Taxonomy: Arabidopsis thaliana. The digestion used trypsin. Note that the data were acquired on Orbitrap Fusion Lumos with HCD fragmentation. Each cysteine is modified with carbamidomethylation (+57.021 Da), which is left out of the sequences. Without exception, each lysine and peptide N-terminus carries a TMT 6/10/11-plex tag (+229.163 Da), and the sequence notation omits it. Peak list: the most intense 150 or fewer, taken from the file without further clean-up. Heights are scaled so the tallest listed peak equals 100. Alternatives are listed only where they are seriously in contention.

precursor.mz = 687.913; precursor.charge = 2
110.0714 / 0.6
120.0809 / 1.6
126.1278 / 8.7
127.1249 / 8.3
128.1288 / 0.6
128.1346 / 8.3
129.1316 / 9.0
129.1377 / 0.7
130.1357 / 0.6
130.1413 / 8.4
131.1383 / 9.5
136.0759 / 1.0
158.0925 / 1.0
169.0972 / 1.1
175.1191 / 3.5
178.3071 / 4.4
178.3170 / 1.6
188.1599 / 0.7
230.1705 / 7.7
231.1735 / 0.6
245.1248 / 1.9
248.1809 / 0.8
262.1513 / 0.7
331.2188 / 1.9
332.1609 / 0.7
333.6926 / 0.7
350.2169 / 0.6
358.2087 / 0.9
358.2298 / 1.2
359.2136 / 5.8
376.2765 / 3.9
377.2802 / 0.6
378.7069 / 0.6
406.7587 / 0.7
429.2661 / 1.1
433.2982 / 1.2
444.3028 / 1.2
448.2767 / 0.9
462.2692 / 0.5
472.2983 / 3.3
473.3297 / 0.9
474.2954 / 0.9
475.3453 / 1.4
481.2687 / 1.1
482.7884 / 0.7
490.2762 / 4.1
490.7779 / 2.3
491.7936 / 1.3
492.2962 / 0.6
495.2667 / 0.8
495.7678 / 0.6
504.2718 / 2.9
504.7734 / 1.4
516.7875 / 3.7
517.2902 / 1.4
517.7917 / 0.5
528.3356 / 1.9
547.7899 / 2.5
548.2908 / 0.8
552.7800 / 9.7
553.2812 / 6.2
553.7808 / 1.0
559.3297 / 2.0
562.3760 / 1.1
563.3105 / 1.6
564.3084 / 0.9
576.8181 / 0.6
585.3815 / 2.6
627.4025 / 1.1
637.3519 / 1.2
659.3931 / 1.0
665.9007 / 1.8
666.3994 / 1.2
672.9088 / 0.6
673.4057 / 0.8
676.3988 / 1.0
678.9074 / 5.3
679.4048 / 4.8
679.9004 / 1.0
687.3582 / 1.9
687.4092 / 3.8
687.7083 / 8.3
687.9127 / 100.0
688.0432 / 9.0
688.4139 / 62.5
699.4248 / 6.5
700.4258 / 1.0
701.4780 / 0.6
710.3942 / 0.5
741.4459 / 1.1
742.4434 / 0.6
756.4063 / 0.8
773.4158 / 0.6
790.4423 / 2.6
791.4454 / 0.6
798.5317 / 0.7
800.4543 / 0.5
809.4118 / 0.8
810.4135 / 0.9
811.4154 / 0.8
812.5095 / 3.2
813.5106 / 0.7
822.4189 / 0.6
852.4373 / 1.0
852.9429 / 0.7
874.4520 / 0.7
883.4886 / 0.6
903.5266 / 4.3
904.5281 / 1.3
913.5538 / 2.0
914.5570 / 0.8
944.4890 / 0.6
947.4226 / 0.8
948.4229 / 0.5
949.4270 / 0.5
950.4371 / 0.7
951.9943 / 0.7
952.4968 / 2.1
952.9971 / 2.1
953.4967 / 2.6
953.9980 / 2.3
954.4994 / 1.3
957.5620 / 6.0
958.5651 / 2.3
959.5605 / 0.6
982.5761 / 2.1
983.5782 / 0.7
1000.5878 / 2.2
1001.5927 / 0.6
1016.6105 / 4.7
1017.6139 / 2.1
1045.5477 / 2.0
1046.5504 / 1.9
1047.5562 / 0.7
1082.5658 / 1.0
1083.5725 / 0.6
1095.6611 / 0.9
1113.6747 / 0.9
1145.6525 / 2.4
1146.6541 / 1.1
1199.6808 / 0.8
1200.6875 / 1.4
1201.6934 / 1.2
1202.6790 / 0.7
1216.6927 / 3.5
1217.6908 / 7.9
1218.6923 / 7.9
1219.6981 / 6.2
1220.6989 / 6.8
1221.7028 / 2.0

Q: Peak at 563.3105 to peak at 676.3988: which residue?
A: Between the peaks lies a gap of 113.0883, matching leucine or isoleucine (L/I), for which the residue mass is 113.0841.

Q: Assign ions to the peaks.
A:
* 126.1278 = reporter
* 127.1249 = reporter
* 128.1288 = reporter
* 128.1346 = reporter
* 129.1316 = reporter
* 129.1377 = reporter
* 130.1357 = reporter
* 130.1413 = reporter
* 131.1383 = reporter
* 158.0925 = y1-NH3
* 175.1191 = y1
* 230.1705 = whole tag
* 231.1735 = whole tag 13C
* 245.1248 = y2-NH3
* 262.1513 = y2
* 331.2188 = a1
* 358.2087 = y3-NH3
* 359.2136 = b1
* 444.3028 = a2
* 462.2692 = y4
* 472.2983 = b2
* 563.3105 = y5
* 564.3084 = y5 13C
* 585.3815 = b3
* 676.3988 = y6
* 678.9074 = precursor-H2O++
* 679.4048 = precursor-H2O++ 13C
* 679.9004 = precursor-H2O++ 13C2
* 687.9127 = precursor++
* 688.4139 = precursor++ 13C
* 699.4248 = b4
* 700.4258 = b4 13C
* 773.4158 = y7-NH3
* 790.4423 = y7
* 791.4454 = y7 13C
* 812.5095 = b5
* 813.5106 = b5 13C
* 903.5266 = y8
* 904.5281 = y8 13C
* 913.5538 = b6
* 914.5570 = b6 13C
* 982.5761 = b7-H2O
* 983.5782 = b7-H2O 13C
* 1000.5878 = b7
* 1001.5927 = b7 13C
* 1016.6105 = y9
* 1017.6139 = y9 13C
* 1095.6611 = b8-H2O
* 1113.6747 = b8

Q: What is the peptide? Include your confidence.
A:
#1 EILNLTSLSR 99%

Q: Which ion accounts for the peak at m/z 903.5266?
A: At m/z 903.5266 the ion is y8, which denotes the last 8 residues (LNLTSLSR), charge 1+.